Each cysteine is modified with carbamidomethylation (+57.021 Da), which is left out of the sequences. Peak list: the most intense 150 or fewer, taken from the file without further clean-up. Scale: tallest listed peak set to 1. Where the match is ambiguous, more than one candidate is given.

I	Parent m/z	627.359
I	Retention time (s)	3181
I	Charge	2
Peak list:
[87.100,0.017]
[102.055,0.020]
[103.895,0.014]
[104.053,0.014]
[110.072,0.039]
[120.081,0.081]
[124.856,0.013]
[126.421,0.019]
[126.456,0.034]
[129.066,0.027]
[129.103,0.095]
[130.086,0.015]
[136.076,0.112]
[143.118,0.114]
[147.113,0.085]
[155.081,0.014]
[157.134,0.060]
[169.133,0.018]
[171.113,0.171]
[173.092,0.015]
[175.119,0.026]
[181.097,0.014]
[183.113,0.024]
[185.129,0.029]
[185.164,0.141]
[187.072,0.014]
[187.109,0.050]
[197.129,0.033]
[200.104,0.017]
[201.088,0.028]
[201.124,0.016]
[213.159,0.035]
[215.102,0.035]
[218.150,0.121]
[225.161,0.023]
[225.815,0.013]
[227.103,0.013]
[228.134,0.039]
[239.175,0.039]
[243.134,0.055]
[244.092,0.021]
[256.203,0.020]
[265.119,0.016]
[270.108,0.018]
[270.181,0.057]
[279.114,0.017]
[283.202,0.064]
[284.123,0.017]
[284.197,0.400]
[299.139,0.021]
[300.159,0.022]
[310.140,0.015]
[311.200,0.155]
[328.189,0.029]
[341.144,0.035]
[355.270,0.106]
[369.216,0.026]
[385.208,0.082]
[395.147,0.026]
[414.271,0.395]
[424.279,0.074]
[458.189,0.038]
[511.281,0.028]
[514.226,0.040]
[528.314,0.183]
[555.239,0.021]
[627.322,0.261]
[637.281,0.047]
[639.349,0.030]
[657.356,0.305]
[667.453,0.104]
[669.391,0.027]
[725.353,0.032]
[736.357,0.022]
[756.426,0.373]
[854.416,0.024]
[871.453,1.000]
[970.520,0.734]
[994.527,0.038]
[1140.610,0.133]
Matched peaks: [(147.113, "y1"), (970.520, "y10"), (213.159, "b2"), (284.197, "b3"), (994.527, "b11"), (129.103, "y1-H2O"), (130.086, "y1-NH3"), (185.164, "a2"), (256.203, "a3"), (244.092, "GAD internal")]
Possible identities:
1. IVAPVVDGGADIK, 60%
2. IVAVPVDGGADIK, 25%
The peaks leave doubt about the order of one residue pair.
Measured neutral mass: 1252.703 Da

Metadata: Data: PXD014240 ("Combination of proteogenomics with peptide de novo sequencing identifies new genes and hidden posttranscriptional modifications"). The specimen is from Sordaria macrospora. The protease used was trypsin.